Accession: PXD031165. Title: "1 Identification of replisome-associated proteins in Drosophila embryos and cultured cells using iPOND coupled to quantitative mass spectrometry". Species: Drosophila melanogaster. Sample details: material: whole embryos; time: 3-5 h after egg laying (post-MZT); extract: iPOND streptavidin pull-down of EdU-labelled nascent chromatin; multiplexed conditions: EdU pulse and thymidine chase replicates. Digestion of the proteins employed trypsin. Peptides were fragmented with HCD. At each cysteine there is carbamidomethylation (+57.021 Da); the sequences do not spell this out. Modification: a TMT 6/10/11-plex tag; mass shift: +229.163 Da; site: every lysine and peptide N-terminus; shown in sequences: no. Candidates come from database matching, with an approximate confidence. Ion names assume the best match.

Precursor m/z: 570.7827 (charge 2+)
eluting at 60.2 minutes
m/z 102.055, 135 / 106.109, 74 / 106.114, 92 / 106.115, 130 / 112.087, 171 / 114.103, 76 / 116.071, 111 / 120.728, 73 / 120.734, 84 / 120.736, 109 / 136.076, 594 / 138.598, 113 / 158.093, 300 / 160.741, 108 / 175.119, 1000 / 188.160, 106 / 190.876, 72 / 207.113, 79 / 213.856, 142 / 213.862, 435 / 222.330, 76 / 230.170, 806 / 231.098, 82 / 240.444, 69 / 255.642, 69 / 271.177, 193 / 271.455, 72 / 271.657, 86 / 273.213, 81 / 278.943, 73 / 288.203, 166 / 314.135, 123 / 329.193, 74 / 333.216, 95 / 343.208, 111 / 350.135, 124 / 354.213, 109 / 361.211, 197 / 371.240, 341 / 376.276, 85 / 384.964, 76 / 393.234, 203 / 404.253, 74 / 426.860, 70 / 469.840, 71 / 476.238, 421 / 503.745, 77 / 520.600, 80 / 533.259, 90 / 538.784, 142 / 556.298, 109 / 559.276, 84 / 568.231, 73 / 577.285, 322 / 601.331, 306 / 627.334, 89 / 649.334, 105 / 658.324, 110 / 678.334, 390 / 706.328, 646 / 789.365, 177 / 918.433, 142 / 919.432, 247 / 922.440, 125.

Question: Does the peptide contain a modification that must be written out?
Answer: Yes. Present: oxidation on M5.

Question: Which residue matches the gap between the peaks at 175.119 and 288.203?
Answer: With a residue mass of 113.084, leucine or isoleucine (L/I) matches the gap of 113.084.

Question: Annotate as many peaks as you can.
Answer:
ion	m/z
y1	175.119
y2	288.203
b1	361.211
b2	476.238
b3	577.285
b4	706.328
y1-NH3	158.093
y2-NH3	271.177
y3-CH4SO	371.240
y5-CH4SO	601.331
b3-H2O	559.276
b5-CH4SO	789.365
a1	333.216
a4	678.334
precursor-CH4SO++	538.784
immonium E	102.055
immonium R-NH3	112.087
whole tag	230.170

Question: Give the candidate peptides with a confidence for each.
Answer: MDTEM(ox)LR (99%)

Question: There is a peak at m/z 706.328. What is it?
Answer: m/z 706.328, ion b4, the first 4 residues (MDTE), charge 1+.

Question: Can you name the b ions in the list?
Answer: b1, b2, b3 and b4.